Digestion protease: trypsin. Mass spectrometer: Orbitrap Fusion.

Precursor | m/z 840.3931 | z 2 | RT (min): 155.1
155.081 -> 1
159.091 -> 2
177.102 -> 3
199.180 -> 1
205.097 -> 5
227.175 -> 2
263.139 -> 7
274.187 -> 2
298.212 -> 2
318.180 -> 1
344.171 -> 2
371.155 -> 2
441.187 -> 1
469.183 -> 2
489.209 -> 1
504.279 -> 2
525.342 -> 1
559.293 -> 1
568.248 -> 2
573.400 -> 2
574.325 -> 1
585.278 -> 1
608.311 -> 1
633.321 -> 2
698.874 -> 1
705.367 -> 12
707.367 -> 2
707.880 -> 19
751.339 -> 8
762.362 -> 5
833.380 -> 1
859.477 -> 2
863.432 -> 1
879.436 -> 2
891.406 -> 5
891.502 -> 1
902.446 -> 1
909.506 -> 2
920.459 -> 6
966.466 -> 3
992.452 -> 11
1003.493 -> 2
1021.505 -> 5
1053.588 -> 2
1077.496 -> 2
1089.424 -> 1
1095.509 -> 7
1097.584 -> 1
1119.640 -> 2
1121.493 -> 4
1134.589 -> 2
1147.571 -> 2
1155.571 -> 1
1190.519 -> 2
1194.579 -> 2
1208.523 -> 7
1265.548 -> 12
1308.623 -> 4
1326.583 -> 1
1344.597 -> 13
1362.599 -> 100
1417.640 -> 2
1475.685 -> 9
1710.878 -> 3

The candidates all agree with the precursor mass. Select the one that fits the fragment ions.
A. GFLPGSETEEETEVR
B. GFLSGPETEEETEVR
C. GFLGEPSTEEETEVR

The answer is A. Match counts for b and y ions: 14 for A, 12 for B and 10 for C.

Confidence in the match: 99%
Identified fragments: int PG at 155.081; a2 at 177.102; b2 at 205.097; y2 at 274.187; b3 at 318.180; int PGSE at 371.155; y4 at 504.279; b6 at 559.293; y5 at 633.321; y6 at 762.362; y7 at 891.406; y8 at 992.452; y9 at 1121.493; y10-H2O at 1190.519; y10 at 1208.523; y11 at 1265.548; y12-H2O at 1344.597; y12 at 1362.599; y13 at 1475.685